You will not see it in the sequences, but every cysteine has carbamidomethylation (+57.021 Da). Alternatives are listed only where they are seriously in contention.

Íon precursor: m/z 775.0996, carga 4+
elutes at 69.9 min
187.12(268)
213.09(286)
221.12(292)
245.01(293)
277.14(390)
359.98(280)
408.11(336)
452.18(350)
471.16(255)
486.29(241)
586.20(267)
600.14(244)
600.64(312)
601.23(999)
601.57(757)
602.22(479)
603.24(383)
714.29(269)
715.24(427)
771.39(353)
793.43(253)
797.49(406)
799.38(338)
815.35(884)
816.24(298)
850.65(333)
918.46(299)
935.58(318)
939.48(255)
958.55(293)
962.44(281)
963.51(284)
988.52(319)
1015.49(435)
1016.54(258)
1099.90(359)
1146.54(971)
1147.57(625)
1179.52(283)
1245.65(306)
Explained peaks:
958.55  y9
1015.49  y10
1146.54  y11
1245.65  y12
939.48  y18++
486.29  b4
601.23  b5
714.29  b6
815.35  b7
408.11  b7++
962.44  b8
793.43  y8-H2O
816.24  b7 iso1
1016.54  y10 iso1
1147.57  y11 iso1
Candidates:
1. RAEEDLTFEEDDEMAAVMGFSGFGSTKK | 90%
Molecular formula: C132H201N33O49S2
Monoisotopic mass: 3096.3692 Da
Bond coverage: 10 of 27
Organism: Homo sapiens

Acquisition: The sample comes from Homo sapiens. The sample: strain: U2OS; material: cell lysate immunoprecipitate; treatment: neocarzinostatin; time: 2 h; antibody: control IgG; extract: immunoprecipitation, on-bead digestion. Proteins were subjected to digestion with trypsin. Fragmentation was carried out by HCD, with Orbitrap Fusion Lumos as the instrument. The fragment scans are low resolution (about ±0.5 m/z).